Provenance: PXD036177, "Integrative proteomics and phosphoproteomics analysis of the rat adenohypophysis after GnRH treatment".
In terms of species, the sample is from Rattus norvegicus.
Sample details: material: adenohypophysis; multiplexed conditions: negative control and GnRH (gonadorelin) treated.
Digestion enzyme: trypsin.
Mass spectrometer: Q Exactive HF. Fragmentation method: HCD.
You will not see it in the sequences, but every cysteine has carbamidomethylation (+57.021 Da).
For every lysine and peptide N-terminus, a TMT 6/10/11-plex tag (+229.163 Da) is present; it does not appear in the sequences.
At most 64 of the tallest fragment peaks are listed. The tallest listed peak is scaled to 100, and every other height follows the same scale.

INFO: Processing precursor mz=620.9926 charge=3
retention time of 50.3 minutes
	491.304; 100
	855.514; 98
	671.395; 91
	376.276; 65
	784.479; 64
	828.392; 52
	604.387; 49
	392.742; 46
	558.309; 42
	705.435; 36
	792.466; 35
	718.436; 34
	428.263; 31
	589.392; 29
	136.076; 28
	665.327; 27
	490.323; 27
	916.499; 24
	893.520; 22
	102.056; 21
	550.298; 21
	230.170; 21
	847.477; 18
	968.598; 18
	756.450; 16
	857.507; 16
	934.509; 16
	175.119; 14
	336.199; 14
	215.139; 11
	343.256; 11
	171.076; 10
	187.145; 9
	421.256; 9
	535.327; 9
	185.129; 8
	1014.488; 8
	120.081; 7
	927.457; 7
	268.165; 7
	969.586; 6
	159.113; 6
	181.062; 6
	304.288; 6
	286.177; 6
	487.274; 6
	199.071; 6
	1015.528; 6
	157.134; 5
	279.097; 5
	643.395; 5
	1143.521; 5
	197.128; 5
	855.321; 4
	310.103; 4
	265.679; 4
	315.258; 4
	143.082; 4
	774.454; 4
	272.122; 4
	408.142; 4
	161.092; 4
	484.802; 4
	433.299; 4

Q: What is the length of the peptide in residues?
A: It has 13 residues.

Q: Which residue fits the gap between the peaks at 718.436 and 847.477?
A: Subtraction gives 129.041, which matches the residue mass of glutamate (E) (129.043).

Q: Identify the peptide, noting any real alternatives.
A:
1) IFVEESVYDEFVR [confident]

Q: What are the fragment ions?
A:
102.056 imm. E
120.081 imm. F
136.076 imm. Y
175.119 y1
230.170 intact tag
315.258 a1
343.256 b1
408.142 internal YDE
421.256 y3
490.323 b2
550.298 y4
589.392 b3
665.327 y5
718.436 b4
828.392 y6
847.477 b5
916.499 b6-H2O
927.457 y7
934.509 b6
1014.488 y8

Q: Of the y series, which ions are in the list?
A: y1, y3, y4, y5, y6, y7 and y8.